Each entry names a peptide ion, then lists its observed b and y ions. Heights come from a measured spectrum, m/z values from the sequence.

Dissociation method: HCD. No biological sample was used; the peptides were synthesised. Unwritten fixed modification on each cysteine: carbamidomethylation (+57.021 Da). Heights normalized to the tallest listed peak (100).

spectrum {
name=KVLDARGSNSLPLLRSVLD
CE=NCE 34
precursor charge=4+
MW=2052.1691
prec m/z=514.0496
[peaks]
134.0448 -> I=34 [y1+]
228.1707 -> I=5 [b2+]
247.1288 -> I=12 [y2+]
341.2547 -> I=2 [b3+]
343.5210 -> I=2 [b10+++]
414.2403 -> I=3 [b8++]
456.2816 -> I=7 [b4+]
456.7793 -> I=26 [y8++]
471.2618 -> I=24 [b9++]
514.7778 -> I=100 [b10++]
540.9896 -> I=2 [b15+++]
570.0003 -> I=7 [b16+++]
571.3198 -> I=23 [b11++]
589.3304 -> I=6 [y5+]
603.0231 -> I=15 [b17+++]
619.8462 -> I=1 [b12++]
676.3882 -> I=3 [b13++]
702.4145 -> I=18 [y6+]
732.9303 -> I=3 [b14++]
815.4985 -> I=10 [y7+]
904.0311 -> I=3 [b17++]
912.5513 -> I=51 [y8+]
941.5163 -> I=1 [b9+]
1028.5483 -> I=2 [b10+]
}

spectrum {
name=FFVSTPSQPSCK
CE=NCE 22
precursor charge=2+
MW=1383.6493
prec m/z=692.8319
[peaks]
147.1128 -> I=2 [y1+]
295.1441 -> I=86 [b2+]
307.1435 -> I=2 [y2+]
394.2125 -> I=33 [b3+]
402.1895 -> I=3 [y7++]
452.7133 -> I=3 [y8++]
481.2445 -> I=8 [b4+]
491.2282 -> I=32 [y4+]
545.7635 -> I=16 [y10++]
582.2922 -> I=11 [b5+]
619.2868 -> I=6 [y5+]
706.3188 -> I=3 [y6+]
803.3716 -> I=100 [y7+]
894.4356 -> I=5 [b8+]
904.4193 -> I=21 [y8+]
991.4513 -> I=61 [y9+]
1090.5198 -> I=36 [y10+]
1237.5881 -> I=1 [y11+]
}

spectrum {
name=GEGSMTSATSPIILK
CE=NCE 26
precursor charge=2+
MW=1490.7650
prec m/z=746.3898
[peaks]
147.1128 -> I=10 [y1+]
187.0713 -> I=18 [b2+]
244.0928 -> I=12 [b3+]
260.1969 -> I=22 [y2+]
331.1248 -> I=16 [b4+]
373.2809 -> I=13 [y3+]
462.1653 -> I=10 [b5+]
515.8108 -> I=1 [y10++]
563.2130 -> I=10 [b6+]
581.3311 -> I=3 [y11++]
583.4178 -> I=24 [y5+]
650.2450 -> I=5 [b7+]
653.3578 -> I=3 [y13++]
670.4498 -> I=26 [y6+]
721.2821 -> I=4 [b8+]
771.4974 -> I=52 [y7+]
822.3298 -> I=3 [b9+]
842.5346 -> I=49 [y8+]
909.3618 -> I=1 [b10+]
929.5666 -> I=93 [y9+]
1030.6143 -> I=100 [y10+]
1119.4987 -> I=3 [b12+]
1161.6548 -> I=28 [y11+]
1232.5828 -> I=2 [b13+]
1248.6868 -> I=4 [y12+]
1305.7083 -> I=9 [y13+]
1345.6667 -> I=1 [b14+]
}

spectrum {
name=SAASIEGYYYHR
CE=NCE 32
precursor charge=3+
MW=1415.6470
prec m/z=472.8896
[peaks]
159.0764 -> I=100 [b2+]
175.1190 -> I=29 [y1+]
230.1135 -> I=15 [b3+]
238.1242 -> I=2 [y3++]
312.1779 -> I=23 [y2+]
317.1456 -> I=3 [b4+]
319.6559 -> I=5 [y4++]
401.1876 -> I=6 [y5++]
429.6983 -> I=11 [y6++]
475.2412 -> I=41 [y3+]
494.2196 -> I=16 [y7++]
550.7616 -> I=8 [y8++]
594.2776 -> I=8 [y9++]
629.7962 -> I=5 [y10++]
638.3045 -> I=52 [y4+]
801.3679 -> I=21 [y5+]
858.3893 -> I=97 [y6+]
987.4319 -> I=89 [y7+]
1100.5160 -> I=7 [y8+]
1187.5480 -> I=2 [y9+]
}

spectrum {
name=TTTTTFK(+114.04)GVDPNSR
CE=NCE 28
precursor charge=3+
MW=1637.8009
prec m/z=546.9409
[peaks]
203.1026 -> I=35 [b2+]
237.1270 -> I=11 [y4++]
262.1510 -> I=2 [y2+]
294.6404 -> I=5 [y5++]
304.1503 -> I=2 [b3+]
376.1939 -> I=4 [y3+]
473.2467 -> I=100 [y4+]
493.7543 -> I=24 [y8++]
567.2885 -> I=19 [y9++]
588.2736 -> I=58 [y5+]
617.8124 -> I=20 [y10++]
653.3141 -> I=1 [b6+]
668.3362 -> I=16 [y11++]
687.3420 -> I=12 [y6+]
718.8600 -> I=44 [y12++]
744.3635 -> I=77 [y7+]
769.3839 -> I=6 [y13++]
895.4520 -> I=1 [b7+]
952.4734 -> I=2 [b8+]
986.5014 -> I=11 [y8+]
1133.5698 -> I=5 [y9+]
1234.6174 -> I=2 [y10+]
}

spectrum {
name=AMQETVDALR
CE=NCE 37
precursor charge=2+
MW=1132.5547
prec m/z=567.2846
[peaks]
175.1190 -> I=43 [y1+]
203.0849 -> I=25 [b2+]
288.2030 -> I=12 [y2+]
331.1435 -> I=11 [b3+]
359.2401 -> I=88 [y3+]
460.1860 -> I=2 [b4+]
474.2671 -> I=78 [y4+]
573.3355 -> I=43 [y5+]
674.3832 -> I=100 [y6+]
803.4258 -> I=90 [y7+]
931.4843 -> I=60 [y8+]
1062.5248 -> I=2 [y9+]
}

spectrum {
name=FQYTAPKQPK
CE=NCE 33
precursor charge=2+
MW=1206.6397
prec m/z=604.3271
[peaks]
147.1128 -> I=9 [y1+]
244.1656 -> I=35 [y2+]
276.1343 -> I=100 [b2+]
299.1896 -> I=5 [y5++]
334.7081 -> I=4 [y6++]
372.2242 -> I=10 [y3+]
385.2320 -> I=4 [y7++]
439.1976 -> I=7 [b3+]
466.7636 -> I=11 [y8++]
500.3191 -> I=5 [y4+]
530.7929 -> I=5 [y9++]
540.2453 -> I=2 [b4+]
597.3719 -> I=80 [y5+]
611.2824 -> I=2 [b5+]
668.4090 -> I=30 [y6+]
769.4567 -> I=46 [y7+]
932.5200 -> I=79 [y8+]
964.4887 -> I=4 [b8+]
1060.5786 -> I=2 [y9+]
}

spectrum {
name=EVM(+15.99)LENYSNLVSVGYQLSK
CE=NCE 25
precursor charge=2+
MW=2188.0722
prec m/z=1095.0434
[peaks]
147.1128 -> I=3 [y1+]
234.1448 -> I=14 [y2+]
347.2289 -> I=17 [y3+]
376.1537 -> I=26 [b3+]
475.2875 -> I=17 [y4+]
489.2378 -> I=9 [b4+]
618.2803 -> I=14 [b5+]
638.3508 -> I=11 [y5+]
695.3723 -> I=90 [y6+]
732.3232 -> I=7 [b6+]
794.4407 -> I=22 [y7+]
881.4727 -> I=100 [y8+]
895.3866 -> I=18 [b7+]
980.5411 -> I=33 [y9+]
980.9879 -> I=7 [y17++]
982.4186 -> I=5 [b8+]
1093.6252 -> I=14 [y10+]
1096.4615 -> I=3 [b9+]
1207.6681 -> I=17 [y11+]
1209.5457 -> I=18 [b10+]
1294.7002 -> I=42 [y12+]
1308.6140 -> I=16 [b11+]
1395.6461 -> I=2 [b12+]
1457.7634 -> I=20 [y13+]
1494.7145 -> I=4 [b13+]
1571.8064 -> I=29 [y14+]
1700.8490 -> I=13 [y15+]
1813.9331 -> I=9 [y16+]
}

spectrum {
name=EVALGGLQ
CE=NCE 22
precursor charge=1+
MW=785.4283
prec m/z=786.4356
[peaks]
147.0764 -> I=14 [y1+]
229.1183 -> I=2 [b2+]
260.1605 -> I=10 [y2+]
300.1554 -> I=15 [b3+]
317.1819 -> I=9 [y3+]
374.2034 -> I=57 [y4+]
413.2395 -> I=13 [b4+]
470.2609 -> I=20 [b5+]
487.2875 -> I=70 [y5+]
527.2824 -> I=45 [b6+]
558.3246 -> I=55 [y6+]
640.3665 -> I=100 [b7+]
657.3930 -> I=2 [y7+]
}